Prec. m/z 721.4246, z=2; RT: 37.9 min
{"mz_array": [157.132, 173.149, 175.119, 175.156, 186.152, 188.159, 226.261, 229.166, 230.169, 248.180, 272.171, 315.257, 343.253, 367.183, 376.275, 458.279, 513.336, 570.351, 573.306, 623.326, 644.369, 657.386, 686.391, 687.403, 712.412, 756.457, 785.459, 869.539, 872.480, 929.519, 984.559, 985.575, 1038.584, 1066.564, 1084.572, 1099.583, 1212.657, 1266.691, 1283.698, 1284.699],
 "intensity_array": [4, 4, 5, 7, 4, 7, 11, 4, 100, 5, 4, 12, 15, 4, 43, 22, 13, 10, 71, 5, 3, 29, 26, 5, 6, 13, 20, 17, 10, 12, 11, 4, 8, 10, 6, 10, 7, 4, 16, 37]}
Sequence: (+229.16)-IDDIVSGHK(+229.16)
Chance of being right: 0.99
Competing matches: none in contention
PTMs: a TMT 6/10/11-plex tag on the N-terminus and a TMT 6/10/11-plex tag on K9
Elemental formula: C58[13C]8H110N14[15N]2O19
Precursor error: +0.3 ppm
Explained intensity: 74%
Cleavages seen: 8 of 8
Measured neutral mass: 1440.835 Da
Labelled peaks: cleaved tag 230.169 | b3 573.306 | y1 376.275 | y4 657.386 | b4 686.391 | b2 458.279 | b5 785.459 | y6 869.539 | b1 343.253 | y5 756.457 | y2 513.336 | b7 929.519 | a1 315.257 | y7 984.559 | y3 570.351 | y8 1099.583 | b8 1066.564 | b6 872.480 | precursor-H2O++ 712.412

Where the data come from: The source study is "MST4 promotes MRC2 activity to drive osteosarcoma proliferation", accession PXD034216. The origin of the sample is Homo sapiens. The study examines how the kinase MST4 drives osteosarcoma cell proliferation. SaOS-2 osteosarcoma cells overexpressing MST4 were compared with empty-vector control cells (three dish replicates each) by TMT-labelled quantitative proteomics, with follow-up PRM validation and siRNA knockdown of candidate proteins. The sample: strain: SaOS-2; material: osteosarcoma cells; tmt mix: MST4 overexpression and empty vector control, three replicates each. Digestion enzyme: trypsin. MS/MS on Orbitrap Fusion, fragmentation by HCD.